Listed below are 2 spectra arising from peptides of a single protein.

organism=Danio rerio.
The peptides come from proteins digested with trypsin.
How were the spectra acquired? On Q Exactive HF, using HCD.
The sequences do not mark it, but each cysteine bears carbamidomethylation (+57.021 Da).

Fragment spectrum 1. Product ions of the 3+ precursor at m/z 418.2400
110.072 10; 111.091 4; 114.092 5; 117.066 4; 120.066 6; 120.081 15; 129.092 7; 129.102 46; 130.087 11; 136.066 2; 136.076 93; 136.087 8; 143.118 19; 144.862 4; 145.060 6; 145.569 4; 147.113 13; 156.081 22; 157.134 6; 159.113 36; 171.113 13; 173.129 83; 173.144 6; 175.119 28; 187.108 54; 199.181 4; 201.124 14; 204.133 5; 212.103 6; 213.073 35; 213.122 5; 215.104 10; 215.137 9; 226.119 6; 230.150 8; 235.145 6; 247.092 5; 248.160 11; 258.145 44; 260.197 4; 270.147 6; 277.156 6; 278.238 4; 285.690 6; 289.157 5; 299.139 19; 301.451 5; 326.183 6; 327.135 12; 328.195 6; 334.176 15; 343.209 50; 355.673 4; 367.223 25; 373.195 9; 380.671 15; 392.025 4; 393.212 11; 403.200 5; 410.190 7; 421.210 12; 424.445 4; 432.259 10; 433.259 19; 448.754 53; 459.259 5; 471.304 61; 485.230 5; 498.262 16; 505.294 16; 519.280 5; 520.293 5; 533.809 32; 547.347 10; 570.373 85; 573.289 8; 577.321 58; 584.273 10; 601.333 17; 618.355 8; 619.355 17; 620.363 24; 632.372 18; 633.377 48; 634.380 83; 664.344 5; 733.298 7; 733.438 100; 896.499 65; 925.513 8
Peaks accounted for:
175.119  y1
343.209  y3
471.304  y4
570.373  y5
285.690  y5 2+
733.438  y6
367.223  y6 2+
896.499  y7
448.754  y7 2+
505.294  y8 2+
533.809  y9 2+
577.321  y10 2+
187.108  b2
326.183  y3-NH3
226.119  b3-H2O
159.113  a2
117.066  int(SG-CO)
143.118  int(GL-CO)
145.060  int(SG)
171.113  int(GL)
258.145  int(SGL)
277.156  int(LY)
299.139  int(YY-CO)
327.135  int(YY)
334.176  int(GLY)
421.210  int(SGLY)
136.076  imm Y
Shortlist:
  VSGLYYVKPAR, probability 0.99

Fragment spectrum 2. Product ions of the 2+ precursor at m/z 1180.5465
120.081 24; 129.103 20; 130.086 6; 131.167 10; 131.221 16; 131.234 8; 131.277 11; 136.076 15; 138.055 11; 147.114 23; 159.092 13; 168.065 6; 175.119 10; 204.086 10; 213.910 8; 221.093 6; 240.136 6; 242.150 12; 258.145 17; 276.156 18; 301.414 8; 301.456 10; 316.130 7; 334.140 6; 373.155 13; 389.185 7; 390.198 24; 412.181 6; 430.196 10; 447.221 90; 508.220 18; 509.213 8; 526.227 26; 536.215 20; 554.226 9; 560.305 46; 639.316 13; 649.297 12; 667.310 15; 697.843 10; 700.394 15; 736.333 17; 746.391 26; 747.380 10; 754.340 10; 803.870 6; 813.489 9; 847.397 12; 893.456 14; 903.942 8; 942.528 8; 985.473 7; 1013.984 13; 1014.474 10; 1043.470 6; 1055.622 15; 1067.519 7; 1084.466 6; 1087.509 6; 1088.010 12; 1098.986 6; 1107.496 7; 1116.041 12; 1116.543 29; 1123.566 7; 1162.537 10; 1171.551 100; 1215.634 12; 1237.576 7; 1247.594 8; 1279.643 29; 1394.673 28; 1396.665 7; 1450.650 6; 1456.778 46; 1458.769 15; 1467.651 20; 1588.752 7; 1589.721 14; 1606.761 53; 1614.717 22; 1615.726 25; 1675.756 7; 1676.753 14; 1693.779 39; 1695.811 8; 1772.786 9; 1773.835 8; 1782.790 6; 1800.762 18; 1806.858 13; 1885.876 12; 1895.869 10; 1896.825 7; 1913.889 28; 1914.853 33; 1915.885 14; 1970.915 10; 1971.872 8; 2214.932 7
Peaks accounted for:
147.114  y1
276.156  y2
390.198  y3
447.221  y4
560.305  y5
746.391  y6
893.456  y7
1279.643  y10
1394.673  y11
697.843  y11 2+
1606.761  y13
803.870  y13 2+
1693.779  y14
847.397  y14 2+
1806.858  y15
903.942  y15 2+
985.473  y16 2+
1013.984  y17 2+
1087.509  y18 2+
1116.041  y19 2+
334.140  b3
554.226  b5
667.310  b6
754.340  b7
1467.651  b13
1614.717  b14
1800.762  b15
1913.889  b16
1970.915  b17
1107.496  b19 2+
129.103  y1-H2O
130.086  y1-NH3
258.145  y2-H2O
430.196  y4-NH3
1588.752  y13-H2O
1589.721  y13-NH3
1675.756  y14-H2O
1676.753  y14-NH3
316.130  b3-H2O
373.155  b4-H2O
536.215  b5-H2O
649.297  b6-H2O
736.333  b7-H2O
1782.790  b15-H2O
1895.869  b16-H2O
1896.825  b16-NH3
1098.986  b19-NH3 2+
639.316  a6
1772.786  a15
1885.876  a16
1171.551  p-H2O 2+
221.093  int(GY)
120.081  imm F
136.076  imm Y
159.092  imm W
1088.010  y18 2+ M+1
1116.543  y19 2+ M+1
1615.726  b14 M+1
Shortlist:
  EGFGYLSPDDRTEFWLGNEK, probability 0.99

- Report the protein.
  Fgg protein (fgg, Q7ZVG7).

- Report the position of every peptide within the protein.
  VSGLYYVKPAR (183-193), EGFGYLSPDDRTEFWLGNEK (233-252).

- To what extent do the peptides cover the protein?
  covered=31; length=431 residues; coverage=7%